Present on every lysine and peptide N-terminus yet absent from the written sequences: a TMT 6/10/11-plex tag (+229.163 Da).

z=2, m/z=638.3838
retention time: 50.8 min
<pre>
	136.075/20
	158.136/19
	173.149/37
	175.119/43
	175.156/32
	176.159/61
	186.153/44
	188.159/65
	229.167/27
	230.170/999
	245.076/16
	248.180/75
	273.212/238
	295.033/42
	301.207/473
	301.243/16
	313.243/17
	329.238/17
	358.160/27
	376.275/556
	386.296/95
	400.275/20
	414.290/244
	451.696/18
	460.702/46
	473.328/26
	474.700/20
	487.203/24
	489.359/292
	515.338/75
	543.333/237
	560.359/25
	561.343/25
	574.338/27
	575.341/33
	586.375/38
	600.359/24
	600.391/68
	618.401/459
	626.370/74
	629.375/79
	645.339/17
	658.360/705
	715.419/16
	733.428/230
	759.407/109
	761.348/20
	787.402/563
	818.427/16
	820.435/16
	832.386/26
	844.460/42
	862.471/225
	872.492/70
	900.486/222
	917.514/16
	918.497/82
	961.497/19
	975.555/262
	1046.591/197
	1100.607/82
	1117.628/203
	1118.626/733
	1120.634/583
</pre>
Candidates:
#1 ALEDEIK [0.99]
Monoisotopic mass: 1274.7488 Da
Precursor error: +3.4 ppm
Backbone bonds with an ion: 6 of 6
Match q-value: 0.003
Neutral mass: 1274.753 Da
Residues whose order the peaks leave open: none
Peak identities:
<pre>
	136.075/20 ?
	158.136/19 ?
	173.149/37 ?
	175.119/43 ?
	175.156/32 ?
	176.159/61 ?
	186.153/44 ?
	188.159/65 ?
	229.167/27 ?
	230.170/999 tag ion
	245.076/16 internal ED
	248.180/75 ?
	273.212/238 a1
	295.033/42 ?
	301.207/473 b1
	301.243/16 ?
	313.243/17 ?
	329.238/17 ?
	358.160/27 internal LED
	376.275/556 y1
	386.296/95 a2
	400.275/20 ?
	414.290/244 b2
	451.696/18 ?
	460.702/46 ?
	473.328/26 ?
	474.700/20 ?
	487.203/24 internal LEDE
	489.359/292 y2
	515.338/75 a3
	543.333/237 b3
	560.359/25 ?
	561.343/25 ?
	574.338/27 ?
	575.341/33 ?
	586.375/38 ?
	600.359/24 ?
	600.391/68 y3-H2O
	618.401/459 y3
	626.370/74 ?
	629.375/79 prec-H2O^2
	645.339/17 ?
	658.360/705 b4
	715.419/16 y4-H2O
	733.428/230 y4
	759.407/109 a5
	761.348/20 ?
	787.402/563 b5
	818.427/16 ?
	820.435/16 ?
	832.386/26 ?
	844.460/42 y5-H2O
	862.471/225 y5
	872.492/70 a6
	900.486/222 b6
	917.514/16 ?
	918.497/82 ?
	961.497/19 ?
	975.555/262 y6
	1046.591/197 ?
	1100.607/82 ?
	1117.628/203 ?
	1118.626/733 ?
	1120.634/583 ?
</pre>

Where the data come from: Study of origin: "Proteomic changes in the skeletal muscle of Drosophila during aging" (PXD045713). The sample was sourced from Drosophila melanogaster. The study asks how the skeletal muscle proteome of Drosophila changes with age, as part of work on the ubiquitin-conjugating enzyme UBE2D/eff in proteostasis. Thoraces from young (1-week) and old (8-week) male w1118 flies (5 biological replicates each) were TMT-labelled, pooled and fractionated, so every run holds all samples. Sample conditions: run type: fraction series; strain: w1118; material: thorax (skeletal muscle), male; mixed conditions: age 1 week and 8 weeks; fraction: 2. Digestion of the proteins employed trypsin. MS/MS on Orbitrap Fusion, fragmentation by HCD.